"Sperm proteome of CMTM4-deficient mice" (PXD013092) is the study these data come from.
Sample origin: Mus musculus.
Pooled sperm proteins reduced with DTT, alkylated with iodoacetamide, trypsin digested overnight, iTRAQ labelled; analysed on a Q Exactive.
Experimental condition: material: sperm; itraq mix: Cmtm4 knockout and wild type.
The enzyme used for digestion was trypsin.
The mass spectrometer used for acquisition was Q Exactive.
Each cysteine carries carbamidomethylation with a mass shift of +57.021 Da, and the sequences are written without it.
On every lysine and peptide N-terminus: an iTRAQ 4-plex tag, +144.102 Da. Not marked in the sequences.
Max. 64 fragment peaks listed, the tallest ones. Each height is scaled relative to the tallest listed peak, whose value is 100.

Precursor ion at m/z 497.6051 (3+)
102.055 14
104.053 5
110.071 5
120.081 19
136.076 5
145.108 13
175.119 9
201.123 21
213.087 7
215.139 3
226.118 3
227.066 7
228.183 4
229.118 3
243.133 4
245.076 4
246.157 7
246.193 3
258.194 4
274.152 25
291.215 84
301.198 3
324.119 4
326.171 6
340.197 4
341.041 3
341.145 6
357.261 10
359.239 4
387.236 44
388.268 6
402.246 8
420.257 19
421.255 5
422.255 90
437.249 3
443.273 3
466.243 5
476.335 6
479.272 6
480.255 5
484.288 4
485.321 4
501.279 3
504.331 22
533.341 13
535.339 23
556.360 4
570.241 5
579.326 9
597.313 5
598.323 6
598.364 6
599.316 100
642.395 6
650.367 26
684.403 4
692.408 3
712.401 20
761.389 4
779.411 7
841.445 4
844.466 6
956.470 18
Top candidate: ELPDLEDLMK [0.99]
Chemical formula: C60[13C]6H111N13[15N]2O21S; Explained intensity: 70%; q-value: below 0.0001; From protein: Glyoxalase domain-containing protein 4 (Glod4, Q9CPV4); Organism: Mus musculus; Measured neutral mass: 1489.793 Da
Fragment ions: 291.215: y1, 422.255: y2, 535.339: y3, 650.367: y4, 779.411: y5, 274.152: b1, 387.236: b2, 484.288: b3, 599.316: b4, 712.401: b5, 841.445: b6, 956.470: b7, 246.157: a1, 359.239: a2, 684.403: a5, 201.123: DL-CO internal, 213.087: PD internal, 215.139: LE-CO internal, 227.066: ED-H2O internal, 229.118: DL internal, 243.133: LE internal, 245.076: ED internal, 326.171: LPD internal, 570.241: PDLED internal, 102.055: imm. E, 104.053: imm. M, 145.108: whole tag